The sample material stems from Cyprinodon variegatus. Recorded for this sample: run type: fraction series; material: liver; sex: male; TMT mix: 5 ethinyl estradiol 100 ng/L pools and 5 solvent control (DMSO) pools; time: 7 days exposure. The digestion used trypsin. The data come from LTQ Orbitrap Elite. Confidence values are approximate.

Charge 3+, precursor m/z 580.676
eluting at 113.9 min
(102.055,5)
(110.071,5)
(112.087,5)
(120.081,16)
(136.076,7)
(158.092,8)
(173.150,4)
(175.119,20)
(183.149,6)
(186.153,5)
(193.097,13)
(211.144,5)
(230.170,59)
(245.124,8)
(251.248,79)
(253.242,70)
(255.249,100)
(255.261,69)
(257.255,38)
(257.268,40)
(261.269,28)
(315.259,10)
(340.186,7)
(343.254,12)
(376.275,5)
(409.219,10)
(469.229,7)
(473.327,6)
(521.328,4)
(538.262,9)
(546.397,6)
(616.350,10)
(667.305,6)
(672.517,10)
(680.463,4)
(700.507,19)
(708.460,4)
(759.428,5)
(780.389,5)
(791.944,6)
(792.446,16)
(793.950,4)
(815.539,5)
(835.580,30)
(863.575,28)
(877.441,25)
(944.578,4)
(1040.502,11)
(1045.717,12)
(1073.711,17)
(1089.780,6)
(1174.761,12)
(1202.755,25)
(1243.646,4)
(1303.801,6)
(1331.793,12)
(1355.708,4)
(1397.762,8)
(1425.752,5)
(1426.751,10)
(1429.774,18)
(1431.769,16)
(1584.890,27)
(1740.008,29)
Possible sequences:
- [+229.1629]-LK[+229.1629]YPLEEFSR - very high, 99%
PTMs: a TMT 6/10/11-plex tag on the N-terminus and a TMT 6/10/11-plex tag on K2
Theoretical neutral mass: 1739.0024 Da
Explained intensity: 41%
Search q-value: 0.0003
Measured neutral mass: 1739.006 Da
Order not fixed by the main ion series: F8-S9
Fragment annotation:
- 102.055: Imm-E
- 112.087: Imm-R-NH3
- 120.081: Imm-F
- 136.076: Imm-Y
- 158.092: y1-NH3
- 175.119: y1
- 230.170: cleaved tag
- 245.124: y2-NH3
- 315.259: a1
- 340.186: internal PLE
- 343.254: b1
- 409.219: y3
- 469.229: internal PLEE
- 538.262: y4
- 667.305: y5
- 672.517: a2
- 700.507: b2
- 780.389: y6
- 835.580: a3
- 863.575: b3
- 877.441: y7
- 1040.502: y8
- 1045.717: a5
- 1073.711: b5
- 1174.761: a6
- 1202.755: b6
- 1303.801: a7
- 1331.793: b7
- 1397.762: y9
- 1740.008: parent